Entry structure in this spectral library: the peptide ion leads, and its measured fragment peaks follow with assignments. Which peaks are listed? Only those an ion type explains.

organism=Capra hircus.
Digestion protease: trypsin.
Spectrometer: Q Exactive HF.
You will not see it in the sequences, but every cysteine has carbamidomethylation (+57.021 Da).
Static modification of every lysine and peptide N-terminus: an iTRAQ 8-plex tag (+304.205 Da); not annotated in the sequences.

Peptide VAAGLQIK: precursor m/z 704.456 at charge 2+
1) m/z 101.071; height 87; label Q immonium
2) m/z 171.113; height 40; label internal GL
3) m/z 242.150; height 87; label internal LQ
4) m/z 299.171; height 83; label internal GLQ
5) m/z 305.209; height 303; label whole tag
6) m/z 313.187; height 64; label internal AAGL
7) m/z 376.282; height 218; label a1
8) m/z 404.277; height 999; label b1
9) m/z 447.321; height 58; label a2
10) m/z 451.314; height 501; label y1
11) m/z 475.314; height 488; label b2
12) m/z 518.355; height 46; label a3
13) m/z 546.351; height 272; label b3
14) m/z 564.399; height 212; label y2
15) m/z 603.372; height 423; label b4
16) m/z 675.430; height 82; label y3-17
17) m/z 688.461; height 127; label a5
18) m/z 692.456; height 85; label y3
19) m/z 716.456; height 282; label b5
20) m/z 805.548; height 42; label y4
21) m/z 816.525; height 76; label a6
22) m/z 844.515; height 401; label b6
23) m/z 862.565; height 117; label y5
24) m/z 933.598; height 94; label y6
25) m/z 957.599; height 102; label b7
26) m/z 1004.637; height 187; label y7
Match confidence: high